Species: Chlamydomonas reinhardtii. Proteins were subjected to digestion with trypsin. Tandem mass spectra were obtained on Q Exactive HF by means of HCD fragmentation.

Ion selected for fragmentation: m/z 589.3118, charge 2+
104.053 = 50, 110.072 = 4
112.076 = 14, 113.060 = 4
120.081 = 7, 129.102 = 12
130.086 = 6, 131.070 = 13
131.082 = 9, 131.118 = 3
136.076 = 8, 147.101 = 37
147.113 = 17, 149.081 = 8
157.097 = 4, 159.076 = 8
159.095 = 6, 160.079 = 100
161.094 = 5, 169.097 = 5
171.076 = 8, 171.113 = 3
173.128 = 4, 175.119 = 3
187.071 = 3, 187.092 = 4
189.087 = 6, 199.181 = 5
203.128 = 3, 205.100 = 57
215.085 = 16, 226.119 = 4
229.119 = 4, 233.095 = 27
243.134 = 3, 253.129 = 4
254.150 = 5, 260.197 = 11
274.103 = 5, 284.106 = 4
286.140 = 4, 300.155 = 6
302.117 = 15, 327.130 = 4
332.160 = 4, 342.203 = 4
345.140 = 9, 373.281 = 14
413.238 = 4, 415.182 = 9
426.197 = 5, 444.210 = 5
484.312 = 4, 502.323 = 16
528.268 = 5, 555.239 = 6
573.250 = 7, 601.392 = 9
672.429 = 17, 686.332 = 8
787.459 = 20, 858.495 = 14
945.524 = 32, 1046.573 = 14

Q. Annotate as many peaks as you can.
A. 104.053 imm. M | 129.102 y(1)-H2O | 130.086 y(1)-NH3 | 131.082 int(SA-CO) | 147.113 y(1) | 159.076 int(SA) | 161.094 int(TS-CO) | 171.076 int(TS-H2O) | 171.113 int(AV) | 187.071 int(AD) | 189.087 int(TS) | 205.100 a(2) | 215.085 b(2)-H2O | 229.119 int(VE) | 233.095 b(2) | 243.134 int(EL) | 260.197 y(2) | 274.103 int(SAD) | 286.140 int(DAV) | 300.155 int(AVE) | 302.117 b(3)-H2O | 342.203 int(VEL) | 345.140 int(SADA) | 373.281 y(3) | 413.238 int(AVEL) | 415.182 int(DAVE) | 484.312 y(4)-H2O | 502.323 y(4) | 601.392 y(5) | 672.429 y(6) | 787.459 y(7) | 858.495 y(8) | 945.524 y(9) | 1046.573 y(10)

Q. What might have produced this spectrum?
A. MTSADAVELLK (0.99)

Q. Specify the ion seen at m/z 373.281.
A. The identity of the m/z 373.281 peak is y(3): the last 3 residues (LLK), charge 1+.